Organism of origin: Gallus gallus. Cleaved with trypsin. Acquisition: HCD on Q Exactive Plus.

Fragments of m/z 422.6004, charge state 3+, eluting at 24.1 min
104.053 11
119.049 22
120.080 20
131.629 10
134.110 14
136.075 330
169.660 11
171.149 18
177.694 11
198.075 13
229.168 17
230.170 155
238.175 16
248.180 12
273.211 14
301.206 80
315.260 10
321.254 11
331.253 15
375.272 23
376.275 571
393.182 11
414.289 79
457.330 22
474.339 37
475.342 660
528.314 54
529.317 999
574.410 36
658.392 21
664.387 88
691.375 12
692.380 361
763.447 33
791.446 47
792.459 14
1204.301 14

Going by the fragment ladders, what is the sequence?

For precursor m/z 422.6004 and charge 3+: neutral mass 1264.779 Da.

y ions read from the C-terminal end; the starting point is water plus a proton (19.018):
y1 376.275: +357.257 = K(+229.16)
y2 475.342: +99.067 = V
y3 574.410: +99.068 = V
Subtract the last y ion from the whole peptide (MH+): 691.38 = a stretch of undetermined residues

Start at 1.007 (a proton) and follow the b series from the N-terminus:
b1 301.206: +300.199 = A with the terminal +229.16
b2 414.289: +113.083 = L/I
b3 529.317: +115.028 = D
b4 692.380: +163.063 = Y
b5 791.446: +99.066 = V
Step from the final b ion to the whole peptide (MH+ - H2O): 456.33 = a gap consistent with K(+229.16) + V

With a calculated mass of 1264.780 Da, (tmt)-ALDYVVK(tmt) is the matched peptide. The steps do not tell L from I, so the letters chosen there are not shown by the ladders.

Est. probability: 99%
Identified fragments:
529.317: b3
475.342: y2
376.275: y1
692.380: b4
136.075: imm. Y
230.170: whole tag
664.387: a4
301.206: b1
414.289: b2
791.446: b5
574.410: y3
457.330: y2-H2O
238.175: y2 2+
273.211: a1